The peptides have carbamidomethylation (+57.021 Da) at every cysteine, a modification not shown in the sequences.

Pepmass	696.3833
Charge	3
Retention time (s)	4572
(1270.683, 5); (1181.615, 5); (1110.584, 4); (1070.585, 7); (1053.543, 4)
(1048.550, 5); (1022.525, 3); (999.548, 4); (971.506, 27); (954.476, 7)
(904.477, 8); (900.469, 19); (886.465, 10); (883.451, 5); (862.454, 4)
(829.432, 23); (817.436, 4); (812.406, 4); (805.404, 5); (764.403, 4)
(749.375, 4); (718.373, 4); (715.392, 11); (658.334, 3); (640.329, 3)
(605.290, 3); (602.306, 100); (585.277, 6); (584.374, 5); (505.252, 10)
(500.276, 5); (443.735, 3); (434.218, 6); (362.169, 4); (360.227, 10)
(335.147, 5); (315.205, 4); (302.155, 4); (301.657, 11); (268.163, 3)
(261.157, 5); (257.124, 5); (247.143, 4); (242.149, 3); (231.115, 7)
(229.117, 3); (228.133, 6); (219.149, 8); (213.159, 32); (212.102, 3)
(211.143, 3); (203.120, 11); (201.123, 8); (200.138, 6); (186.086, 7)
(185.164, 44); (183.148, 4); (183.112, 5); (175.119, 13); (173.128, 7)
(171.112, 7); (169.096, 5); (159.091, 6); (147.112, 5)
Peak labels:
602.306 → y5
185.164 → a2
213.159 → b2
971.506 → y9
829.432 → y7
900.469 → y8
175.119 → y1
301.657 → y5(2+)
715.392 → y6
886.465 → b9-18
505.252 → y4
360.227 → b3
904.477 → b9
219.149 → int VF-28
201.123 → int SL
186.086 → int AN
1070.585 → y10
954.476 → y9-17
173.128 → int SL-28
171.112 → int VA
228.133 → int NL
585.277 → y5-17
200.138 → int NL-28
434.218 → y3
1270.683 → y12
257.124 → int AAN
335.147 → y2
883.451 → y8-17
183.112 → int SL-18
169.096 → int PA
817.436 → b8
999.548 → b10-18
247.143 → int VF
1053.543 → y10-17
718.373 → b7
812.406 → y7-17
362.169 → int FVD
183.148 → int LP-28
211.143 → int LP
268.163 → int PAV
242.149 → int VAA
Suggested sequence: LVFVDSGVSLVAANLPAVCR [high]
Formula: C93H155N25O27S; Share of listed intensity explained: 81%; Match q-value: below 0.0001; Protein: Uncharacterized protein (PHATRDRAFT_50441, B7GE47); Protein positions: 384-403; Species: Phaeodactylum tricornutum; Precursor neutral mass: 2086.128 Da; Residues the ladder does not order: L1-V2, V4-G7

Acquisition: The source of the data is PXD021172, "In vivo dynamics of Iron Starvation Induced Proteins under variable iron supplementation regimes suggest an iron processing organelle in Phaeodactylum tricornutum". Sample species: Phaeodactylum tricornutum. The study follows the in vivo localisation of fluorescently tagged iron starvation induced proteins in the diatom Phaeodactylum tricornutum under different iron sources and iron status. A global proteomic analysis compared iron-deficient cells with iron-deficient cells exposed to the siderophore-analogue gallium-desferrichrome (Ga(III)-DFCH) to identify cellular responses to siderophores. Sample conditions: material: cells. Peptides were produced with trypsin as the protease. Acquired on Q Exactive Plus.